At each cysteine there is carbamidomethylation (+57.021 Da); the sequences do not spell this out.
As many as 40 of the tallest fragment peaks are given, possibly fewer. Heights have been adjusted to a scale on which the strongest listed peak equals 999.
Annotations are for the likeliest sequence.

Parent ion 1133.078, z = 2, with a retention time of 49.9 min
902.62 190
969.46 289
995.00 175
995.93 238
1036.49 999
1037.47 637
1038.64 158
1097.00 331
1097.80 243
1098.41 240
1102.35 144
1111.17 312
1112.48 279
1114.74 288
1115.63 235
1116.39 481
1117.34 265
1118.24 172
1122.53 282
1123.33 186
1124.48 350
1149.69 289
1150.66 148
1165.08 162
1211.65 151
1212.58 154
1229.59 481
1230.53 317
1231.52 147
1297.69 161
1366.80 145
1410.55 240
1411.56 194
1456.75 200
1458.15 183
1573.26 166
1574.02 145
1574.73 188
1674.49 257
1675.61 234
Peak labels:
969.46 b8
995.00 y17(2+)
1036.49 y9
1037.47 y9 M+1
1098.41 b9-H2O
1116.39 b9
1117.34 b9 M+1
1149.69 y10
1150.66 y10 M+1
1211.65 b10-H2O
1212.58 b10-NH3
1229.59 b10
1230.53 b10 M+1
1410.55 y12
1411.56 y12 M+1
Peptide call: LYGEKTYNFLPEYLASTQK [high, 90%]
Modified residues: none
Molecular formula: C106H157N23O32
Monoisotopic mass: 2264.1365 Da
Share of listed intensity explained: 48%
From protein: Leukocyte elastase inhibitor A (Serpinb1a, Q9D154)
Residues: 92-110
Organism: Mus musculus
Precursor neutral mass: 2264.141 Da

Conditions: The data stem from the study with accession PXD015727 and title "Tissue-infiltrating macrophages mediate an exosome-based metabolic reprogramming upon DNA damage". In terms of species, the sample is from Mus musculus. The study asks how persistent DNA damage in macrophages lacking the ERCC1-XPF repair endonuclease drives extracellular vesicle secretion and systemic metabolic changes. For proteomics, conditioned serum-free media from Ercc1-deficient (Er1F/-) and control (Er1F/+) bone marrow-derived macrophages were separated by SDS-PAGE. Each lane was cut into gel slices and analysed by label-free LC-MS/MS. Sample details: run type: fraction series; material: bone marrow-derived macrophage conditioned medium; medium: serum-free medium; time: 24 hours culture; extract: SDS-PAGE gel slices, in-gel trypsin digest. For digestion, trypsin was used. The instrument in this experiment was LTQ Orbitrap. Expect fragment mass errors of up to 0.5 m/z.